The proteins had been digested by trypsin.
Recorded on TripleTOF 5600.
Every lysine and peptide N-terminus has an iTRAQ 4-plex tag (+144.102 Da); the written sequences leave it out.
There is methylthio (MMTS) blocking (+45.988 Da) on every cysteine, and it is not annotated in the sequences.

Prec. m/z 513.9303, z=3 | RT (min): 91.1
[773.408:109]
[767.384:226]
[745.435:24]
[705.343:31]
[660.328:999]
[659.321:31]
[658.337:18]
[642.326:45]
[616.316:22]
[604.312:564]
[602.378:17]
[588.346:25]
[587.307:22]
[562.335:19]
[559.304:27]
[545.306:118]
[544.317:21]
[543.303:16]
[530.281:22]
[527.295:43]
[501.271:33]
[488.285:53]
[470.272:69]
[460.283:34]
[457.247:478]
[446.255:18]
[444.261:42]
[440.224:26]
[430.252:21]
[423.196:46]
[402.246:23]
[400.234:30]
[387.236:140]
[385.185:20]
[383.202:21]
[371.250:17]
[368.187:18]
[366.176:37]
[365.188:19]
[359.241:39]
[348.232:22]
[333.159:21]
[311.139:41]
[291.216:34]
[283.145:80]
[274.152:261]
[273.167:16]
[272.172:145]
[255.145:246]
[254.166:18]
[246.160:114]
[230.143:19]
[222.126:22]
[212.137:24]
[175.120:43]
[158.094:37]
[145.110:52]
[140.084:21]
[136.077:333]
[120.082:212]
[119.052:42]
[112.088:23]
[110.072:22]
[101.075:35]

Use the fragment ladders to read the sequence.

The 3+ precursor ion, m/z 513.9303, has neutral mass 1538.769 Da.

y series, read from the C-terminus, beginning at water plus a proton (19.018):
y1 175.120: +156.102 = R
y2 272.172: +97.052 = P
y3 400.234: +128.062 = Q
y4 457.247: +57.013 = G
y5 604.312: +147.065 = F
y6 767.384: +163.072 = Y
The gap from the last y ion to the whole peptide (MH+) is 772.39, which corresponds to a gap of unknown composition

Here is the b series, read from the N-terminus and starting from a proton (1.007):
b1 274.152: +273.145 = E with the terminal +144.10
b2 387.236: +113.084 = L/I
b3 488.285: +101.049 = T
b4 545.306: +57.021 = G
b5 660.328: +115.022 = D
b6 773.408: +113.080 = L/I

Sequence matched: ELTGDIYFGQPR (theoretical mass 1538.785 Da). The ladders do not distinguish L from I.

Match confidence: firm, 99%
Peak identities: 175.120 (y1+), 272.172 (y2+), 400.234 (y3+), 457.247 (y4+), 604.312 (y5+), 767.384 (y6+), 274.152 (b1+), 387.236 (b2+), 488.285 (b3+), 545.306 (b4+), 660.328 (b5+), 773.408 (b6+), 158.094 (y1-NH3+), 255.145 (y2-NH3+), 383.202 (y3-NH3+), 440.224 (y4-NH3+), 470.272 (b3-H2O+), 527.295 (b4-H2O+), 642.326 (b5-H2O+), 246.160 (a1+), 359.241 (a2+), 460.283 (a3+), 283.145 (int YF-CO), 311.139 (int YF), 333.159 (int FGQ), 112.088 (immonium R-NH3), 120.082 (immonium F), 136.077 (immonium Y), 145.110 (intact tag)